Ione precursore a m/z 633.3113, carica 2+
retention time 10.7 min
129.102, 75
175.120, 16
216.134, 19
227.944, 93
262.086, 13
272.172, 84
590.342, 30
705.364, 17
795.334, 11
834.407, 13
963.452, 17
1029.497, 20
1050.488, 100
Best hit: SKSEEDWKTR, 99%
Molecular formula: C53H84N16O20; Calculated monoisotopic mass: 1264.6048 Da; Precursor mass error: +2.6 ppm; Intensity explained: 42%; Neutral mass: 1264.608 Da
Fragment matches:
y8+	1050.488
y4+	590.342
b2+	216.134
y7+	963.452
y5+	705.364
y1+	175.120
y6+	834.407

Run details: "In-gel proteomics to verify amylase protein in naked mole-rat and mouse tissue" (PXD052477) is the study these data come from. The study's record names Mus musculus and Heterocephalus glaber. Experimental condition: extract: in-gel tryptic digest. The peptides result from digestion with trypsin. Instrument and fragmentation method: Orbitrap Exploris 480, HCD.